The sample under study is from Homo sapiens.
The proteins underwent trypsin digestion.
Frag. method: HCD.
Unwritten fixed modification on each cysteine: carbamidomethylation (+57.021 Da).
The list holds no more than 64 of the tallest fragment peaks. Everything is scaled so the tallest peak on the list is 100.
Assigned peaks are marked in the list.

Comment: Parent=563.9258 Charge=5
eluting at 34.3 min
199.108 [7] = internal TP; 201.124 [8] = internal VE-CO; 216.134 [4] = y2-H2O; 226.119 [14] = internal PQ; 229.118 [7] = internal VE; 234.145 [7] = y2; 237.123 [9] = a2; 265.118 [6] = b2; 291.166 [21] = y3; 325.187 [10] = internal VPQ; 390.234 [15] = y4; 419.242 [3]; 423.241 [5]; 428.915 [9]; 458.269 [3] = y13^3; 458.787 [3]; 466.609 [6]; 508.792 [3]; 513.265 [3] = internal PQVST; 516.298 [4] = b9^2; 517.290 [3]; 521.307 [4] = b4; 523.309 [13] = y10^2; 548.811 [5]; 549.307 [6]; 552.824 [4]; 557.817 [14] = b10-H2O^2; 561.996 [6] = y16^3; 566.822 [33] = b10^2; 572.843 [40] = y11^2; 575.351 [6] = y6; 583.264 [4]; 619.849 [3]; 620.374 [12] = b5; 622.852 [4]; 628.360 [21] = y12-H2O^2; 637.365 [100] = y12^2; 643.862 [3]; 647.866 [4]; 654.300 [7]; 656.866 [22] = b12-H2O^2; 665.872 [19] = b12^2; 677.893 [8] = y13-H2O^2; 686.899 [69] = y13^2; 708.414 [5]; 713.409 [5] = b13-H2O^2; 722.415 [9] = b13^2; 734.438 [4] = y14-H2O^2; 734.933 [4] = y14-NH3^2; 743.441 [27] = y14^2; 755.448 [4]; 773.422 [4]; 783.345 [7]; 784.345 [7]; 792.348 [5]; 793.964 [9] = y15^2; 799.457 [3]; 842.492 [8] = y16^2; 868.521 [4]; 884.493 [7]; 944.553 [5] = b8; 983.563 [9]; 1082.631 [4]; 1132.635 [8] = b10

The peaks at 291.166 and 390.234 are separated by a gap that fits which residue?
Observed difference: 99.068. Matching residue: valine (V). Residue mass: 99.068.

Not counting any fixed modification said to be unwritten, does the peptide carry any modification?
None.

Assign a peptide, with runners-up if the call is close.
YTKKVPQVSTPTLVEVSRNLGKVGSK (prob. 0.99)

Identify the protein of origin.
Albumin (ALB, P02768), residues 435 to 460.

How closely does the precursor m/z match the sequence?
m/z calculated: 563.9266. Resulting error: -1.5 ppm.

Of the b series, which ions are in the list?
b2, b4, b5, b8, b9, b10, b12 and b13.

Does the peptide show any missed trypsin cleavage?
Missed cleavages: 4; C-terminal to K3, K4, R18 and K22.